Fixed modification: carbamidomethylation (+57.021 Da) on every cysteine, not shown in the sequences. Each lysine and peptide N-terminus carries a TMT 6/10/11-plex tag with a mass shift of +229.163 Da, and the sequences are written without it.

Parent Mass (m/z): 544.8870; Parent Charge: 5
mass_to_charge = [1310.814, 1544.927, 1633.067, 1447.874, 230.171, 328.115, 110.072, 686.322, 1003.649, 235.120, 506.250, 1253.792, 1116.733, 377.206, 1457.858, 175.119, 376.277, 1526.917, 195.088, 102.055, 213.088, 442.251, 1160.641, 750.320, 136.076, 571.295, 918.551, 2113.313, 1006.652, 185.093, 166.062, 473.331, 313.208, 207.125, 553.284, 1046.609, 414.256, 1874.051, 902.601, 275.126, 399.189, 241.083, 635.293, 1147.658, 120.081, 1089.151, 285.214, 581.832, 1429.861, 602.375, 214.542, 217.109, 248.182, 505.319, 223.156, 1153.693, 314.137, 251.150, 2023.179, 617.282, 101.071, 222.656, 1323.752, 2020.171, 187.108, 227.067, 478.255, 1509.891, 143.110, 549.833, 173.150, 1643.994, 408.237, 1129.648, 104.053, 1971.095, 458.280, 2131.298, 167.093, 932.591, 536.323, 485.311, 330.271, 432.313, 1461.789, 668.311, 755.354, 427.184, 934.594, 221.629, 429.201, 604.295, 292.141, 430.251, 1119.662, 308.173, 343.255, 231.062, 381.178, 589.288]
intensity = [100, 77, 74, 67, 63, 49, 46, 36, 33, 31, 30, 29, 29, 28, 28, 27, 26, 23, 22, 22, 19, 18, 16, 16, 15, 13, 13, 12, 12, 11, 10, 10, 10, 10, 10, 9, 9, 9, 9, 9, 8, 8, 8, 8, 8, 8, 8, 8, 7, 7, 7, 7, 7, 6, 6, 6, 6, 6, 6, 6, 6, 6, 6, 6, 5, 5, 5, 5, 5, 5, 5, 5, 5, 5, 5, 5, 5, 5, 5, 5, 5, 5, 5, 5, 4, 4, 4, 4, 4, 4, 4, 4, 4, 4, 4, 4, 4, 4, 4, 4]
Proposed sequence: M[Oxidation]EEDPDDVPHGHITSLAVKR, probability 99%
Elemental formula: C111[13C]8H192N30[15N]2O38S; Theoretical neutral mass: 2719.4005 Da; Error: -0.7 ppm; Backbone bonds with an ion: 14 of 19; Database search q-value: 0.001; Organism: Homo sapiens; Measured neutral mass: 2719.399 Da; Order not shown by the fragments: S15-K19
Interpreted peaks: {"102.055": "immonium E", "104.053": "immonium M", "110.072": "immonium H", "167.093": "int(HG-CO)", "175.119": "y1", "185.093": "int(DP-CO)", "195.088": "int(HG)", "207.125": "int(PH-CO)", "213.088": "int(DP)", "223.156": "int(HI-CO)", "230.171": "tag ion", "231.062": "int(DD)", "235.120": "int(PH)", "251.150": "int(HI)", "292.141": "int(PHG)", "308.173": "int(GHI)", "328.115": "int(DPD)", "377.206": "b1", "427.184": "int(PDDV)", "429.201": "int(PHGH)", "442.251": "b2-CH4SO", "478.255": "a2", "506.250": "b2", "571.295": "b3-CH4SO", "617.282": "b3-H2O", "635.293": "b3", "686.322": "b4-CH4SO", "750.320": "b4", "902.601": "y6", "1003.649": "y7", "1116.733": "y8", "1253.792": "y9", "1310.814": "y10", "1429.861": "y11-H2O", "1447.874": "y11", "1526.917": "y12-H2O", "1544.927": "y12", "1643.994": "y13", "1874.051": "y15", "1971.095": "y16"}

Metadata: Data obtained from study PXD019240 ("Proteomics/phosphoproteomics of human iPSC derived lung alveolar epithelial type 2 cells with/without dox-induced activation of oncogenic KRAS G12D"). Sample organism: Homo sapiens. For digestion, trypsin was used. These spectra were measured on Q Exactive HF-X. The software merged each recognised isotope cluster into one peak at charge 1.